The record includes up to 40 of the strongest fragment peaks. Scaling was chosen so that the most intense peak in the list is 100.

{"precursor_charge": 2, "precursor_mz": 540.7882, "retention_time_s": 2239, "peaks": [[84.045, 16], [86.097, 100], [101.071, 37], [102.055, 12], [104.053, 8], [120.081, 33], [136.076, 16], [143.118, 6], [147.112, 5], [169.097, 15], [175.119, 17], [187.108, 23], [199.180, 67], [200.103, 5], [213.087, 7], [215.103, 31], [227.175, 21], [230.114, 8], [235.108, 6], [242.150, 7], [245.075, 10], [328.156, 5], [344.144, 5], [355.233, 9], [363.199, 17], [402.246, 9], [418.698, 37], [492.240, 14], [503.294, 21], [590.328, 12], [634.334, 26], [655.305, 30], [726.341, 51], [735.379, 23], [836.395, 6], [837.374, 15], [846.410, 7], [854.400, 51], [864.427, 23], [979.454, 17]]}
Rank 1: LLQAYETSR, confident, 99%
Mods: none
Monoisotopic mass: 1079.5611 Da
Precursor error: +0.7 ppm
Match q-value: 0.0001
Protein's organism: Giardia intestinalis
Precursor neutral mass: 1079.562 Da
Residues whose order the peaks leave open: T7-S8
Interpreted peaks:
imm(E-H2O)	84.045
imm(L/I)	86.097
imm(Q)	101.071
imm(E)	102.055
imm(Y)	136.076
y1	175.119
a2	199.180
int(QA)	200.103
b2	227.175
int(AY)	235.108
int(LQ)	242.150
y5(2+)	328.156
b3	355.233
y3	363.199
y7-H2O(2+)	418.698
y4	492.240
y5	655.305
y6	726.341
y7-H2O	836.395
y7-NH3	837.374
y7	854.400

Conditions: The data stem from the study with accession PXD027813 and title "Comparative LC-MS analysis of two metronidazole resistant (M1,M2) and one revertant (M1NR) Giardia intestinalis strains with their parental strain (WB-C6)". Taxon: Giardia lamblia ATCC 50803. Digestion was done with trypsin. Mass spectrometer Q Exactive Plus, fragmentation HCD.